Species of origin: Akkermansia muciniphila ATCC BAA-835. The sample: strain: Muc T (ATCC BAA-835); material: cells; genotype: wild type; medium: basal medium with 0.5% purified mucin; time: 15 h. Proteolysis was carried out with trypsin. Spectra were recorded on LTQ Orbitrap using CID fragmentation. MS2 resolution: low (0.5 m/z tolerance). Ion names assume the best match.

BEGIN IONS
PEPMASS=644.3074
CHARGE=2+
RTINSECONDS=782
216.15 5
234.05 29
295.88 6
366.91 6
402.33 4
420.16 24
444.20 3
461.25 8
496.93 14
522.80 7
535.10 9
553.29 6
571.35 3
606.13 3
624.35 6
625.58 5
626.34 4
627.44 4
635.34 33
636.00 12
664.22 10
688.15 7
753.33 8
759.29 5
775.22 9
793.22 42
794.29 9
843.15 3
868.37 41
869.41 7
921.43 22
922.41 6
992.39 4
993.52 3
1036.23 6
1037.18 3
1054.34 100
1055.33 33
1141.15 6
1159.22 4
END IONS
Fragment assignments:
- 216.15: y2-H2O
- 234.05: y2
- 420.16: y4
- 496.93: y9++
- 535.10: y5
- 553.29: y10++
- 624.35: b6
- 635.34: parent-H2O++
- 636.00: parent-NH3++
- 664.22: y6
- 753.33: b7
- 775.22: y7-H2O
- 793.22: y7
- 794.29: y7 isotope
- 868.37: b8
- 869.41: b8 isotope
- 921.43: y8
- 992.39: y9
- 993.52: y9 isotope
- 1054.34: b10
- 1055.33: b10 isotope
Best hit: (pyro)-QALAKEEDADSK [0.99]
Elemental formula: C53H86N14O23
Calculated monoisotopic mass: 1286.5990 Da
Share of listed intensity explained: 82%
Backbone bonds with an ion: 8 of 11
From protein: Chaperone protein ClpB (clpB, B2UQD4)
Species: Akkermansia muciniphila
Precursor neutral mass: 1286.600 Da
Order not fixed by the main ion series: Q1-A2, A9-D10, S11-K12